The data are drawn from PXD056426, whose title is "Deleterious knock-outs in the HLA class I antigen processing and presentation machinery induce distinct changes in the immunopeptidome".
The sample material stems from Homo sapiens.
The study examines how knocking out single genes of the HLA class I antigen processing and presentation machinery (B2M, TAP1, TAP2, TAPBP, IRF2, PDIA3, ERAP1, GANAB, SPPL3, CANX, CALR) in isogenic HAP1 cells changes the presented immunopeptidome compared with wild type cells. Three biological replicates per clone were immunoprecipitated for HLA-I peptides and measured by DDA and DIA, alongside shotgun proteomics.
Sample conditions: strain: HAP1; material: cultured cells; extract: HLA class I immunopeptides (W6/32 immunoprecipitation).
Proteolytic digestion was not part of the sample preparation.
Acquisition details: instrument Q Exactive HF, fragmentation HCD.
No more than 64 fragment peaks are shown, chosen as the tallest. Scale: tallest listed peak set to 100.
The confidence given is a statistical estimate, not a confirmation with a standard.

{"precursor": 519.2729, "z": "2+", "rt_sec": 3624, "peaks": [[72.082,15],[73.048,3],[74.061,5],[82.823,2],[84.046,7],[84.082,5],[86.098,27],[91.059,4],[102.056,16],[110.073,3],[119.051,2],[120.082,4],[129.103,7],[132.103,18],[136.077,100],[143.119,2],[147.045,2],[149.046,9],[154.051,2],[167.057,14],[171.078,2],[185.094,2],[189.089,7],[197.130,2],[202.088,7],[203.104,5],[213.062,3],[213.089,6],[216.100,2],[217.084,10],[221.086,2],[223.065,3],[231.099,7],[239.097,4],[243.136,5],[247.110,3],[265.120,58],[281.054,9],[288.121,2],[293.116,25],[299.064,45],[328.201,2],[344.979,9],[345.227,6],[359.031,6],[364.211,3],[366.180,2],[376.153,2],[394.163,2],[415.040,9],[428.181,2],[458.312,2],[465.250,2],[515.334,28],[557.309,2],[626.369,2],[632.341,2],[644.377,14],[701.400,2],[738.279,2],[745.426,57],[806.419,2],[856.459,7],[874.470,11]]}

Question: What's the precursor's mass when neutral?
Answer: Take the m/z, subtract 1.00728, multiply what remains by 2, and you get 1036.531 Da.

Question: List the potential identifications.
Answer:
#1 YETEGIRGL, almost certain, 99%

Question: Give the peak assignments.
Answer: imm(T) at 74.06, imm(E-H2O) at 84.05, imm(L/I) at 86.10, imm(E) at 102.06, y1 at 132.10, imm(Y) at 136.08, internal ET-CO at 203.10, internal ET-H2O at 213.09, internal ET at 231.10, a2 at 265.12, internal TEG at 288.12, b2 at 293.12, y3-NH3 at 328.20, y3 at 345.23, y7-H2O++ at 364.21, b3-H2O at 376.15, b3 at 394.16, y4 at 458.31, y5 at 515.33, y6-H2O at 626.37, y6 at 644.38, y7 at 745.43, y8-H2O at 856.46, y8 at 874.47

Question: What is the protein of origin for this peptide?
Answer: DNA replication licensing factor MCM6 (MCM6, Q14566), residues 276 to 284.